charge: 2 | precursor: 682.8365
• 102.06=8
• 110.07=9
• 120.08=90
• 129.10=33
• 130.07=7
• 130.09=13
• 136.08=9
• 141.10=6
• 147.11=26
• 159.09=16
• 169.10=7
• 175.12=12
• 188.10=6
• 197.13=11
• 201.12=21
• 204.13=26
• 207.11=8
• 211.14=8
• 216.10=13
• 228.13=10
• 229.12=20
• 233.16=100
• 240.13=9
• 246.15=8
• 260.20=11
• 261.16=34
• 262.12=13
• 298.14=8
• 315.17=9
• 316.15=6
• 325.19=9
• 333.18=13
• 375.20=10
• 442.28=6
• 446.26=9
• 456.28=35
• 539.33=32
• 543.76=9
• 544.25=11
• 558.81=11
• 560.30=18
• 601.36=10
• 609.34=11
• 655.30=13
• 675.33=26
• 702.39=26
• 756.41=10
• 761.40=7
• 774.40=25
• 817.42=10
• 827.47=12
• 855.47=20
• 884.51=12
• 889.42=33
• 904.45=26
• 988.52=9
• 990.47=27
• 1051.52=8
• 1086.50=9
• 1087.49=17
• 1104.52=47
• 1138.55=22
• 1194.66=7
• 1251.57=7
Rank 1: LFNTDVDNLEGK (secure, 99%)
Molecular formula: C59H93N15O22 | Calculated monoisotopic mass: 1363.6620 Da | Explained intensity: 57% | Backbone bonds with an ion: 10 of 11 | Precursor neutral mass: 1363.658 Da
Assignments: 233.16 is a2, 120.08 is imm. F, 1104.52 is y10, 261.16 is b2, 129.10 is y1-18, 889.42 is y8, 990.47 is y9, 204.13 is y2, 147.11 is y1, 675.33 is y6, 774.40 is y7, 560.30 is y5, 1087.49 is y10-17, 333.18 is y3, 130.09 is y1-17, 216.10 is int. NT, 262.12 is int. FN, 544.25 is y10-17(2+), 228.13 is int. NL, 375.20 is b3, 446.26 is y4, 1086.50 is y10-18, 315.17 is y3-18, 543.76 is y10-18(2+), 102.06 is imm. E, 316.15 is y3-17, 188.10 is int. NT-28

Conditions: Source organism: Homo sapiens. Experimental condition: run type: fraction series; strain: Hep3B; material: cells; health: hepatocellular carcinoma; method: Q Exactive, data-dependent LC-MS/MS; fraction: fraction 2. The fragments were produced by HCD.